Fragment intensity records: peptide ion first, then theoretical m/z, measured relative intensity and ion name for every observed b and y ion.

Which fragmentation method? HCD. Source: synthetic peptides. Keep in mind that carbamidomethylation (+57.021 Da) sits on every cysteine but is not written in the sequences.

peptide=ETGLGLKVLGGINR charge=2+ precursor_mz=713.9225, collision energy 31
175.119 ... 0.120 y1,
231.098 ... 0.040 b2,
288.119 ... 0.200 b3,
289.162 ... 0.080 y2,
428.772 ... 0.120 y8++,
458.225 ... 0.120 b5,
459.267 ... 0.080 y4,
513.825 ... 0.240 y10++,
516.289 ... 0.560 y5,
570.367 ... 0.120 y11++,
571.309 ... 0.160 b6,
598.877 ... 0.480 y12++,
629.373 ... 0.760 y6,
649.401 ... 0.400 y13++,
728.441 ... 1.000 y7,
798.472 ... 0.200 b8,
856.536 ... 0.840 y8,
911.556 ... 0.120 b9,
969.620 ... 0.240 y9,
1026.642 ... 0.760 y10,
1139.726 ... 0.080 y11,
1196.747 ... 0.120 y12,
1252.726 ... 0.080 b13

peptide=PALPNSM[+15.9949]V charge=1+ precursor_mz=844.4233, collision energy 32
169.097 ... 0.120 b2,
265.122 ... 0.040 y2,
282.181 ... 0.100 b3,
352.154 ... 0.150 y3,
379.234 ... 0.040 b4,
466.197 ... 0.050 y4,
493.277 ... 0.030 b5,
563.249 ... 1.000 y5,
580.309 ... 0.050 b6,
676.333 ... 0.140 y6,
727.344 ... 0.030 b7

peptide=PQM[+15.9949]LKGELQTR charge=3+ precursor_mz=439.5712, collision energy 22
175.119 ... 0.070 y1,
226.119 ... 0.270 b2,
259.158 ... 0.040 y4++,
276.167 ... 0.110 y2,
307.670 ... 0.070 b5++,
336.181 ... 0.030 b6++,
352.190 ... 0.070 y6++,
373.154 ... 0.130 b3,
400.702 ... 0.230 b7++,
404.225 ... 0.310 y3,
416.238 ... 0.080 y7++,
457.244 ... 0.090 b8++,
472.780 ... 0.070 y8++,
486.238 ... 0.280 b4,
517.309 ... 0.360 y4,
521.273 ... 0.030 b9++,
546.298 ... 1.000 y9++,
610.327 ... 0.910 y10++,
614.333 ... 0.100 b5,
646.352 ... 0.110 y5,
703.373 ... 0.560 y6,
800.397 ... 0.030 b7

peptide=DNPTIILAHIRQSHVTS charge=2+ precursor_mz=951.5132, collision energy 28
230.077 ... 0.125 b2,
428.178 ... 0.250 b4,
541.262 ... 0.250 b5,
654.346 ... 0.375 b6,
681.386 ... 0.125 y12++,
798.934 ... 0.750 b14++,
814.417 ... 0.375 y7,
836.978 ... 0.875 y15++,
848.468 ... 1.000 b15++,
894.000 ... 0.625 y16++,
898.992 ... 0.875 b16++,
927.501 ... 0.250 y8,
1064.560 ... 0.500 y9,
1135.597 ... 0.625 y10,
1248.681 ... 0.500 y11,
1361.765 ... 0.375 y12

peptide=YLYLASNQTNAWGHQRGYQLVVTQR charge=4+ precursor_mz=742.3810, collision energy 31
175.119 ... 0.140 y1,
277.155 ... 1.000 b2,
404.225 ... 0.050 y3,
440.218 ... 0.250 b3,
503.294 ... 0.070 y4,
553.302 ... 0.030 b4,
602.362 ... 0.070 y5,
610.349 ... 0.030 y10++,
672.017 ... 0.040 y17+++,
674.378 ... 0.130 y11++,
714.703 ... 0.030 y18+++,
742.908 ... 0.630 y12++,
751.359 ... 0.020 b19+++,
752.718 ... 0.080 y19+++,
771.418 ... 0.510 y13++,
781.728 ... 0.190 y20+++,
805.407 ... 0.320 y21+++,
843.102 ... 0.120 y22+++,
864.458 ... 0.390 y14++,
897.456 ... 0.090 y23+++,
899.977 ... 0.260 y15++,
956.998 ... 0.370 y16++,
1007.522 ... 0.480 y17++,
1054.520 ... 0.030 b9,
1071.551 ... 0.160 y18++,
1128.573 ... 0.130 y19++,
1172.089 ... 0.160 y20++,
1207.607 ... 0.210 y21++

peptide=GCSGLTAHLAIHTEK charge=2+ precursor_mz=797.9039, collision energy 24
147.113 ... 0.040 y1,
218.059 ... 0.090 b2,
276.155 ... 0.170 y2,
377.203 ... 0.510 y3,
475.197 ... 0.180 b5,
514.262 ... 0.750 y4,
560.809 ... 0.210 y10++,
576.245 ... 0.160 b6,
609.806 ... 0.180 b12++,
617.351 ... 0.120 y11++,
627.346 ... 0.250 y5,
645.862 ... 0.310 y12++,
647.282 ... 0.110 b7,
660.330 ... 0.350 b13++,
689.378 ... 0.770 y13++,
698.383 ... 0.480 y6,
724.851 ... 1.000 b14++,
769.393 ... 0.090 y14++,
784.341 ... 0.370 b8,
811.467 ... 0.380 y7,
897.425 ... 0.450 b9,
948.526 ... 0.750 y8,
968.462 ... 0.260 b10,
1019.563 ... 0.580 y9,
1081.546 ... 0.790 b11,
1120.611 ... 0.860 y10,
1218.605 ... 0.340 b12,
1290.716 ... 0.160 y12,
1319.652 ... 0.130 b13,
1377.749 ... 0.260 y13

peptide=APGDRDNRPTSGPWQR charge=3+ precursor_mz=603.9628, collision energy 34
169.097 ... 0.020 b2,
175.119 ... 0.220 y1,
226.119 ... 0.040 b3,
441.712 ... 0.130 b8++,
464.735 ... 0.030 y8++,
489.257 ... 0.020 y3,
497.247 ... 0.030 b5,
584.279 ... 0.030 b11++,
586.310 ... 0.070 y4,
599.807 ... 1.000 y10++,
612.274 ... 0.430 b6,
612.789 ... 0.160 b12++,
643.331 ... 0.090 y5,
657.321 ... 0.050 y11++,
661.316 ... 0.030 b13++,
730.363 ... 0.110 y6,
754.355 ... 0.150 b14++,
818.385 ... 0.130 b15++,
831.411 ... 0.060 y7,
928.464 ... 0.300 y8